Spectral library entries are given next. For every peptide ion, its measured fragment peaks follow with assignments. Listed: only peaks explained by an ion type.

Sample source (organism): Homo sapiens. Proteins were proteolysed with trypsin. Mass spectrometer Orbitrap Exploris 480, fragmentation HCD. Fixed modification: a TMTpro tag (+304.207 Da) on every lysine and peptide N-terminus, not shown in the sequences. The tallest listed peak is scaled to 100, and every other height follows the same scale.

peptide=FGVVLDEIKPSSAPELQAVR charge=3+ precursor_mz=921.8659
120.081 [18] immonium F
169.097 [6] internal AP
175.119 [35] y1+
185.092 [5] internal PS
227.103 [10] internal PE
305.215 [46] whole tag
345.226 [7] y3+
424.289 [7] a1+
452.283 [19] b1+
509.304 [19] b2+
539.283 [6] internal PELQA
580.378 [11] a3+
586.367 [15] y5+
608.372 [34] b3+
707.442 [18] b4+
793.962 [5] y12++
805.495 [15] b9++
812.461 [21] y7+
820.522 [13] b5+
883.499 [9] y8+
915.026 [7] y14++
935.551 [18] b6+
970.535 [7] y9+
972.539 [5] y15++
1064.595 [16] b7+
1137.593 [7] y11-NH3+
1154.616 [100] y11+
1177.683 [9] b8+
1586.926 [8] y12+
1944.084 [5] y15+
Certainty: firm